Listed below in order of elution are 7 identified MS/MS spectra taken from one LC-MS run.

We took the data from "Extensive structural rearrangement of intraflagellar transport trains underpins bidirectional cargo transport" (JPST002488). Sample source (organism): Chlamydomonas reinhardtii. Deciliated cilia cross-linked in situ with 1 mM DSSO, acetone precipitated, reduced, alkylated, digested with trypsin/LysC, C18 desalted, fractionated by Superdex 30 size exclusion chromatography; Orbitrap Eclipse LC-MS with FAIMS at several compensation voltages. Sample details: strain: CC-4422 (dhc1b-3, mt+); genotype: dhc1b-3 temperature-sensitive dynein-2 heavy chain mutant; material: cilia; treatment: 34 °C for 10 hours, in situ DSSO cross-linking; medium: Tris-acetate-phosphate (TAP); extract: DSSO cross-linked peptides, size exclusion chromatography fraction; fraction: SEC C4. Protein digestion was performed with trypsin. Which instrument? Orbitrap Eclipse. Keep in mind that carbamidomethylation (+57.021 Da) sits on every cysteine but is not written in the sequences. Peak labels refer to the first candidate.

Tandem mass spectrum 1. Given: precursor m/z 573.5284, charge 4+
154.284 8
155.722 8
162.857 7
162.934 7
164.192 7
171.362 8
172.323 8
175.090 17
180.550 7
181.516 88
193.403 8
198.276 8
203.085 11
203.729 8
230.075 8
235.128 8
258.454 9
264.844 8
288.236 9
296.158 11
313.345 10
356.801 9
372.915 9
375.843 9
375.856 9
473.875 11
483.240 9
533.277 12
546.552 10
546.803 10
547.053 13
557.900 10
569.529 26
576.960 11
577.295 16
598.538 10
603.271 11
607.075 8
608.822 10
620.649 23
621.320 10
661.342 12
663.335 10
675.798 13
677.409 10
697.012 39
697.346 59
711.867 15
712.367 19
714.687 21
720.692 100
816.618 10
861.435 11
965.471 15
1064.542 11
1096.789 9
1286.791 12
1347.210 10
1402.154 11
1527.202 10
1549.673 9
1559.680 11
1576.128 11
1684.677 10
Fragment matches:
y6^2+	296.158
y9 +MKD	965.471
y9^2+	483.240
y10 +V	1064.542
y13^2+ +SAV	661.342
y14^2+ +T	711.867
y17^2+ +GEI	861.435
y19^3+ +EH	663.335
y20^3+ +T	697.012
y21^3+ +A	720.692
b2 +MA	203.085
y12-H2O^2+	608.822
a2	175.090
y20^3+ M+1	697.346
y14^2+ M+1	712.367
First choice: MATEHGEITSAVVMKDDKGGSK
Estimated confidence: 0.90
Modifications: none
Calculated monoisotopic mass: 2290.0933 Da
Measured neutral mass: 2290.084 Da
Stretches of unproven order: E4-H5, G6-I8, S10-V12, M14-D16, D17-K22

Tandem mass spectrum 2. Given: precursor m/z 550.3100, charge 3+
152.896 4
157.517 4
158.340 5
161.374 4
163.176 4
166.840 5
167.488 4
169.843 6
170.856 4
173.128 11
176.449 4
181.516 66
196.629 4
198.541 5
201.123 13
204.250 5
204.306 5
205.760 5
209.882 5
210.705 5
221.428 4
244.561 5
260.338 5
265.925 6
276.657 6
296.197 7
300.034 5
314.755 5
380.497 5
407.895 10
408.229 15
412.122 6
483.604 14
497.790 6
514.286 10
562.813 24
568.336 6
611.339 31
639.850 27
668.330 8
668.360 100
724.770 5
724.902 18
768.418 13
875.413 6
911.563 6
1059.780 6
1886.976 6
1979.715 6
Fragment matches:
y10^2+	514.286
y11^2+ +P	562.813
y12^2+ +P	611.339
y13^2+ +G	639.850
y14^2+ +G	668.360
y15^2+ +L	724.902
y15^3+	483.604
y16^2+ +S	768.418
b2 +LS	201.123
b3-H2O	296.197
a2	173.128
First choice: LSLGGPPPAVSTRPGSR
Estimated confidence: 0.90
Modifications: none
Calculated monoisotopic mass: 1647.9057 Da
Measured neutral mass: 1647.908 Da
Stretches of unproven order: P8-R17

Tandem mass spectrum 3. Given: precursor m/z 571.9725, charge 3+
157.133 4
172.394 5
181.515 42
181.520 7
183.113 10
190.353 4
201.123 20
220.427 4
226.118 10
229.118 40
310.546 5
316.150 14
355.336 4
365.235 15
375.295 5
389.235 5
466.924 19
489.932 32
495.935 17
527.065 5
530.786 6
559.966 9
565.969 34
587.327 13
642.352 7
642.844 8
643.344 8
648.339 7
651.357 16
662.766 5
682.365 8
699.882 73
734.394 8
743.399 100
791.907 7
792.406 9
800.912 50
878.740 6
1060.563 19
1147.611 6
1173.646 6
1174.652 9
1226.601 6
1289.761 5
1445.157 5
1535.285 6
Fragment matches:
y6^2+	365.235
y9 +SED	1060.563
y9^2+	530.786
y10 +L	1173.646
y10^2+	587.327
y11^2+ +Q	651.357
y12^2+ +P	699.882
y12^3+	466.924
y13^2+ +S	743.399
y13^3+	495.935
y14^2+ +D	800.912
b2 +LD	229.118
b3 +S	316.150
y11-H2O^2+	642.352
y11-NH3^2+	642.844
y13-H2O^2+	734.394
y14-H2O^2+	791.907
y14-NH3^2+	792.406
a2	201.123
prec-H2O^3+	565.969
int. PQ	226.118
y11-NH3^2+ M+1	643.344
y10 M+1	1174.652
First choice: LDSPQLSEDERALLK
Estimated confidence: 0.99
Modifications: none
Calculated monoisotopic mass: 1712.8945 Da
Measured neutral mass: 1712.896 Da
Stretches of unproven order: S7-D9, E10-K15

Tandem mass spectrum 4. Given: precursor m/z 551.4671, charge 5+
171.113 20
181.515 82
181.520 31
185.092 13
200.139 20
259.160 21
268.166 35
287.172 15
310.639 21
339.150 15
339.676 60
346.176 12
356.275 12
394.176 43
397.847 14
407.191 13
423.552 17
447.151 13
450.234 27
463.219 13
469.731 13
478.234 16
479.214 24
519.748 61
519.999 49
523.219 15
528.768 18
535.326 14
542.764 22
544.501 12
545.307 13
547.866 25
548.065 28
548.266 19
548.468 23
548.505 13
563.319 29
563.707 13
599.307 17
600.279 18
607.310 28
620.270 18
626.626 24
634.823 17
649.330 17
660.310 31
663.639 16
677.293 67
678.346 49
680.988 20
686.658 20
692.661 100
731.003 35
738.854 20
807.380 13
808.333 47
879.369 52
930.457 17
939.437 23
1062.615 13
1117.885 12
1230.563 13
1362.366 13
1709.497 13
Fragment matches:
y3 +SCK	394.176
y4 +E	523.219
y5 +P	620.270
y5^2+	310.639
y6 +G	677.293
y6^2+	339.150
y7 +M	808.333
y8 +A	879.369
y11 +THL	1230.563
y13^2+ +FV	738.854
y14^2+ +H	807.380
y16^2+ +TY	939.437
y16^3+	626.626
y17^3+ +T	660.310
y18^3+ +P	692.661
y19^3+ +D	731.003
b2 +AK	200.139
b4 +YS	450.234
b5 +I	563.319
b6 +D	678.346
b6^2+	339.676
b17^3+	649.330
b3-NH3	346.176
b5-H2O	545.307
a5	535.326
prec-H2O^5+	547.866
prec-NH3^5+	548.065
int. PTTY	463.219
int. YSID	479.214
int. PTTYH	600.279
prec-NH3^5+ M+1	548.266
prec-NH3^5+ M+2	548.468
First choice: AKYSIDPTTYHFVTHLAMGPESCK
Estimated confidence: 0.99
Modifications: only the fixed ones
Calculated monoisotopic mass: 2752.2989 Da
Measured neutral mass: 2752.299 Da
Stretches of unproven order: A1-K2, Y3-S4, T9-Y10, F12-V13, T14-L16, S22-K24

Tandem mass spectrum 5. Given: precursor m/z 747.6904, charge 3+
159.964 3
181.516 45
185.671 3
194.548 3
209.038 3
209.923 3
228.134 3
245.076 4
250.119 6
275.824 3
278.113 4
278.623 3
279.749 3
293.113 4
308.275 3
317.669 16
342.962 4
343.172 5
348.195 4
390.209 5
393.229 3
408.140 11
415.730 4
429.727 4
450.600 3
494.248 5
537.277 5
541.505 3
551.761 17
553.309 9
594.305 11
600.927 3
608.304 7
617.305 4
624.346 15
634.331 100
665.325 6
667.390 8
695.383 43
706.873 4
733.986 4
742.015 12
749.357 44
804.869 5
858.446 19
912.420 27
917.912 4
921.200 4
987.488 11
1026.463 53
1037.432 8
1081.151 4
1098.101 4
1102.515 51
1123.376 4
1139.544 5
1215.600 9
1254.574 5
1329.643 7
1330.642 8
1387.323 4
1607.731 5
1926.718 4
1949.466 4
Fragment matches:
y4	390.209
y5 +F	537.277
y6 +P	634.331
y6^2+	317.669
y7 +D	749.357
y8 +Y	912.420
y9 +N	1026.463
y10 +I	1139.544
y11 +D	1254.574
b3 +ARD	343.172
b5 +PL	553.309
b6 +A	624.346
b7 +A	695.383
b7^2+	348.195
b8 +Y	858.446
b8^2+	429.727
b9 +E	987.488
b9^2+	494.248
b10 +D	1102.515
b10^2+	551.761
b11 +I	1215.600
b11^2+	608.304
b12 +N	1329.643
b12^2+	665.325
b14 +YD	1607.731
y6-NH3	617.305
b16-NH3^2+	917.912
a7	667.390
prec-NH3^3+	742.015
int. IN	228.134
int. ED	245.076
int. NY-CO	250.119
int. NY	278.113
int. YE	293.113
int. YED	408.140
b12 M+1	1330.642
First choice: ARDPLAAYEDINYDPFSGAR
Estimated confidence: 0.99
Modifications: none
Calculated monoisotopic mass: 2240.0498 Da
Measured neutral mass: 2240.049 Da
Stretches of unproven order: A1-D3, P4-L5, S17-R20

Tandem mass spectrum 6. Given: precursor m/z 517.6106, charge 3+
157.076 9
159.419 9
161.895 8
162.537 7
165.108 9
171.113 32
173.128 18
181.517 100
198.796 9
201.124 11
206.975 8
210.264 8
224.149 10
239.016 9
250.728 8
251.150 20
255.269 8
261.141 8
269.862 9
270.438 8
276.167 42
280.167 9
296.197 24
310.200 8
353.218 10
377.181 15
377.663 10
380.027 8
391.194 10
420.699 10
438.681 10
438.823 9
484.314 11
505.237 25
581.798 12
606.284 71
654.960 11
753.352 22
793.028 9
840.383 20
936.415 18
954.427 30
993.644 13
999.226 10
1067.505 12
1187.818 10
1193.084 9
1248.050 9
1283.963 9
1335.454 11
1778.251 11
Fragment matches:
y2 +TR	276.167
y3 +D	391.194
y4 +N	505.237
y5 +T	606.284
y6 +F	753.352
y6^2+	377.181
y7 +S	840.383
y7^2+	420.699
y8 +N	954.427
y9 +L	1067.505
b2 +AV	171.113
b5 +LSL	484.314
y8-H2O	936.415
y10-H2O^2+	581.798
b4-H2O	353.218
int. LS-CO	173.128
int. LS	201.124
First choice: AVLSLLNSFTNDTR
Estimated confidence: 0.99
Modifications: none
Calculated monoisotopic mass: 1549.8100 Da
Measured neutral mass: 1549.810 Da
Stretches of unproven order: A1-V2, L3-L5, T13-R14

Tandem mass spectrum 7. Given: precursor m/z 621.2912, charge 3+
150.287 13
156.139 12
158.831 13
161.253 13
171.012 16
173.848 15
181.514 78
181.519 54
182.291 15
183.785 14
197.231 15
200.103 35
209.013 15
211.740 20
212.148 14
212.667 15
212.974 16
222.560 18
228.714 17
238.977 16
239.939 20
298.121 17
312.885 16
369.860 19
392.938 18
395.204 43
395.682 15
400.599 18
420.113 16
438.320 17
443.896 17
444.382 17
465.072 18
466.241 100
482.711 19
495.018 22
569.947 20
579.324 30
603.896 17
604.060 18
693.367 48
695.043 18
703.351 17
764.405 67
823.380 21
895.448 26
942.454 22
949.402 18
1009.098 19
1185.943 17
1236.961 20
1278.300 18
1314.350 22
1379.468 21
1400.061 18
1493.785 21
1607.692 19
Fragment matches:
y3 +GYR	395.204
y4 +A	466.241
y5 +I	579.324
y6 +N	693.367
y7 +A	764.405
y8 +M	895.448
b2 +AQ	200.103
b9-H2O	949.402
First choice: AQMFDSLSSMANIAGYR
Estimated confidence: 0.90
Modifications: none
Calculated monoisotopic mass: 1860.8499 Da
Measured neutral mass: 1860.852 Da
Stretches of unproven order: A1-Q2, M3-S9, G15-R17